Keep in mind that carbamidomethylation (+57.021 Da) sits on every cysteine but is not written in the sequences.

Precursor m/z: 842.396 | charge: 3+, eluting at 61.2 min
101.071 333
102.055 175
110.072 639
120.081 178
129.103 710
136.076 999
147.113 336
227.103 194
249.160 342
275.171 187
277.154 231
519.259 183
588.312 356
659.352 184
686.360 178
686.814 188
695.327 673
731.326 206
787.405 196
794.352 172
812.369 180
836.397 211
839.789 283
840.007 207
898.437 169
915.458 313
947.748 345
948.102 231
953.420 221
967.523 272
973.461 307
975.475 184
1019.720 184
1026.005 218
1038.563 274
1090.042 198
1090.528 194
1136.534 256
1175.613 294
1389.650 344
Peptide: YLAGNPDIEYPETM[Oxidation]QQQQQQK (good)
Modifications: oxidation on M14; Chemical formula: C108H165N29O39S; Monoisotopic mass: 2524.1540 Da; Intensity explained: 58%; Neutral mass: 2524.166 Da; Termini: one end was not made by the enzyme; Order taken from the database: Y1-L2, A3-N5, P6-D7, I8-E9, P11-M14
Annotated peaks:
101.07  immonium Q
102.06  immonium E
129.10  y1-H2O
136.08  immonium Y
147.11  y1
227.10  internal-PE
249.16  a2
275.17  y2
277.15  b2
519.26  b5
659.35  y5
686.81  y11-NH3 2+
695.33  y11 2+
731.33  b7
787.41  y6
836.40  p-H2O 3+
898.44  y7-NH3
915.46  y7
973.46  b9
1136.53  b10
1389.65  y11

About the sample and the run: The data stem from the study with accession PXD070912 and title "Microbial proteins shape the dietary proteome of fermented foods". Sample details: material: tempeh; extract: SDS lysate, S-Trap tryptic peptides. Proteins were digested with trypsin. These are HCD spectra acquired on Orbitrap Exploris 480.